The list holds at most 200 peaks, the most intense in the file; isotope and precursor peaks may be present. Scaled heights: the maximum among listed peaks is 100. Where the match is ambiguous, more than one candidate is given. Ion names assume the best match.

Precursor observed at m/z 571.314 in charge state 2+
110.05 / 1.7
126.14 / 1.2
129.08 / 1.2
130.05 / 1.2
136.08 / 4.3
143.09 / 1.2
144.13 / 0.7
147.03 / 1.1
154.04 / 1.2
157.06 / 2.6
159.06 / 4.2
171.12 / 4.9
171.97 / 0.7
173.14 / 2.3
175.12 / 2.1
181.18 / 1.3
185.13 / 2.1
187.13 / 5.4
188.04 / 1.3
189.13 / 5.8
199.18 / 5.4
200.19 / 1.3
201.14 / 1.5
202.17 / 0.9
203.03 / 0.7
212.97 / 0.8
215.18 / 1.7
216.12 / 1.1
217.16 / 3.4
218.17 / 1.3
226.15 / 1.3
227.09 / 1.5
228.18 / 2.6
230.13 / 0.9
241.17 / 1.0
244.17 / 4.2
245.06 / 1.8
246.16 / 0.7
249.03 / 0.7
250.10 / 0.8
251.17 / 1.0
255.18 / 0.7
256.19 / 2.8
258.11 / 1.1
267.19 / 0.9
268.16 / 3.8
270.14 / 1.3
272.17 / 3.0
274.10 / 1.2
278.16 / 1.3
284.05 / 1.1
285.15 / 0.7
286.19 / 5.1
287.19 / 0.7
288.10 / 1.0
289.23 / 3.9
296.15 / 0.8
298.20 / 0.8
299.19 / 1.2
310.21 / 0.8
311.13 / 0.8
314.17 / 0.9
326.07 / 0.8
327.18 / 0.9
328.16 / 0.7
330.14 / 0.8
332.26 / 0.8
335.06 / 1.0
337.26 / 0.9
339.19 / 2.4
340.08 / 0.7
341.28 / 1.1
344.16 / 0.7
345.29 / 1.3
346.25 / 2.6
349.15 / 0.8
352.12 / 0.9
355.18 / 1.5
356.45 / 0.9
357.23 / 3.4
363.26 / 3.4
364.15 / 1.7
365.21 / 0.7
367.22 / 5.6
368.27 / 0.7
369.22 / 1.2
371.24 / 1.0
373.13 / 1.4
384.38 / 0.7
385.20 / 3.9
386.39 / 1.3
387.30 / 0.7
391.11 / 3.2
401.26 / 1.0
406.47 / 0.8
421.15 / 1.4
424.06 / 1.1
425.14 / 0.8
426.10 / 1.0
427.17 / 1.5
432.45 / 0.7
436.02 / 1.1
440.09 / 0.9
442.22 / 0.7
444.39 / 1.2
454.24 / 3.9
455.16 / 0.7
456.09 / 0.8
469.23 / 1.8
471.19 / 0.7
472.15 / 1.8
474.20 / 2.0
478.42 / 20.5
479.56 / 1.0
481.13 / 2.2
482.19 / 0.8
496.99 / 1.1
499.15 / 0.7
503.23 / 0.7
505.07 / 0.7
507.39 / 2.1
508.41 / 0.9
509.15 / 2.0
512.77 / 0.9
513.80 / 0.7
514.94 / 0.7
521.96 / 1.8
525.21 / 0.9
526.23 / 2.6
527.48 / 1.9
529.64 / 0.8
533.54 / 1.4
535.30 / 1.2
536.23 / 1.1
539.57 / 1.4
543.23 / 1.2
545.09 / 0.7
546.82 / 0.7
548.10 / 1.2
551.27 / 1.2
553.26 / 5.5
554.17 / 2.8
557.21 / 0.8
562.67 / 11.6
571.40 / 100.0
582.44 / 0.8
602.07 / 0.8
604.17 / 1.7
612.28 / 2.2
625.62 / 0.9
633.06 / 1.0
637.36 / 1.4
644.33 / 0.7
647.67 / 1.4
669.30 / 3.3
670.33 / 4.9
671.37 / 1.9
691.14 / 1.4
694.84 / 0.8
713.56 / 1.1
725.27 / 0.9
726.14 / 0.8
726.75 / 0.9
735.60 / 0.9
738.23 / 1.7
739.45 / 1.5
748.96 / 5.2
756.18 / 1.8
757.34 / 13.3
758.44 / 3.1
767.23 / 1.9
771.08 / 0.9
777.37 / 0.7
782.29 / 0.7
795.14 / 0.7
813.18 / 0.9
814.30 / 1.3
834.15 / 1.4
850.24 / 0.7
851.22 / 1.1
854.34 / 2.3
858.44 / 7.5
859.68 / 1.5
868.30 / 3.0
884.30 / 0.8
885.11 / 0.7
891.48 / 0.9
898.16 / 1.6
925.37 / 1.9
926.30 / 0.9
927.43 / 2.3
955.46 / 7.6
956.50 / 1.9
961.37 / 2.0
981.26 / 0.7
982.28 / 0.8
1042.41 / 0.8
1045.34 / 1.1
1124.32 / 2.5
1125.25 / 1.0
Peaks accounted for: 478.42 [y9 2+] | 757.34 [y7] | 562.67 [parent-H2O 2+] | 955.46 [y9] | 858.44 [y8] | 367.22 [b4-H2O] | 187.13 [b2] | 286.19 [y5 2+] | 670.33 [y6] | 159.06 [a2] | 385.20 [b4] | 454.24 [b5-H2O] | 357.23 [a4] | 758.44 [y7 13C] | 272.17 [y2] | 256.19 [a3] | 157.06 [y1-H2O] | 175.12 [y1] | 474.20 [y4] | 956.50 [y9 13C] | 671.37 [y6 13C] | 521.96 [y10 2+] | 472.15 [b5] | 355.18 [y3-H2O] | 373.13 [y3] | 386.39 [b4 13C] | 284.05 [b3] | 455.16 [b5-H2O 13C] | 368.27 [b4-H2O 13C]
Plausible peptides:
1) VSPTSVPTTPR, probability 99%
Cleavages seen: 10 of 10
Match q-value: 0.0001
Source protein: Sterol regulatory element-binding protein 2 (SREBF2, Q12772)

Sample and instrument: Species listed for the study: Homo sapiens and Human coronavirus OC43. Conditions of this sample: strain: HEK293; material: cells. Proteins were cut into peptides with trypsin. Acquired on Orbitrap Fusion Lumos with HCD. MS2 resolution: low (0.5 m/z tolerance).